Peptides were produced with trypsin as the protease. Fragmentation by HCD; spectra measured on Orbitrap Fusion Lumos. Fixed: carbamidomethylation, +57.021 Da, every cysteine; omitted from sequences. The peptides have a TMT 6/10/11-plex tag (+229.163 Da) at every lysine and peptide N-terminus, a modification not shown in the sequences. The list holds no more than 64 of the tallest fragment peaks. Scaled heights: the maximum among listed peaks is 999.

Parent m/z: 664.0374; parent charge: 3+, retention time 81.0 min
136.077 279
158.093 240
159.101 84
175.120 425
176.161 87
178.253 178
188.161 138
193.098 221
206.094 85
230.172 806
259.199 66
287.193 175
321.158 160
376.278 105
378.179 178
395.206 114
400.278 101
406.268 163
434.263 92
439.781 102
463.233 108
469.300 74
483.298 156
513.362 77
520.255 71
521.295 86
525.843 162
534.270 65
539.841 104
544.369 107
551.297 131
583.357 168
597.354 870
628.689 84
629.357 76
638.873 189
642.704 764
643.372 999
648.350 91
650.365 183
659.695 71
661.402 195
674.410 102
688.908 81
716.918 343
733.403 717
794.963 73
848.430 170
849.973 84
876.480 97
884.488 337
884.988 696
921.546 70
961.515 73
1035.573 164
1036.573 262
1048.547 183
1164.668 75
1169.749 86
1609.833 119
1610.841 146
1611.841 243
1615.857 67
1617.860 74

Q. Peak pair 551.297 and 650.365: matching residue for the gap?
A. gap=99.068; residue=valine (V); residue mass=99.068

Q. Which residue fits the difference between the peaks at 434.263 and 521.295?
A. The match is serine (S): gap 87.032, residue mass 87.032.

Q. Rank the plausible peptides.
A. GFSKSLDM[+15.9949]VGVGYR, 99%

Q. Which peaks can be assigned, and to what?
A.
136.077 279 imm. Y
158.093 240 y_1-NH3
159.101 84 none
175.120 425 y_1
176.161 87 none
178.253 178 none
188.161 138 none
193.098 221 none
206.094 85 none
230.172 806 tag ion
259.199 66 a_1
287.193 175 b_1
321.158 160 y_2-NH3
376.278 105 none
378.179 178 y_3-NH3
395.206 114 y_3
400.278 101 none
406.268 163 a_2
434.263 92 b_2
439.781 102 b_4^2
463.233 108 none
469.300 74 none
483.298 156 b_5^2
513.362 77 none
520.255 71 none
521.295 86 b_3
525.843 162 none
534.270 65 y_5-NH3
539.841 104 b_6^2
544.369 107 none
551.297 131 y_5
583.357 168 none
597.354 870 b_7^2
628.689 84 none
629.357 76 none
638.873 189 none
642.704 764 p-CH4SO^3
643.372 999 none
648.350 91 none
650.365 183 y_6
659.695 71 none
661.402 195 none
674.410 102 none
688.908 81 none
716.918 343 none
733.403 717 y_7-CH4SO
794.963 73 none
848.430 170 y_8-CH4SO
849.973 84 none
876.480 97 none
884.488 337 none
884.988 696 none
921.546 70 none
961.515 73 y_9-CH4SO
1035.573 164 none
1036.573 262 none
1048.547 183 y_10-CH4SO
1164.668 75 none
1169.749 86 none
1609.833 119 none
1610.841 146 none
1611.841 243 none
1615.857 67 none
1617.860 74 none

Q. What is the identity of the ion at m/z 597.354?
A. That peak, m/z 597.354, is b_7^2: the first 7 residues (GFSKSLD), charge 2+.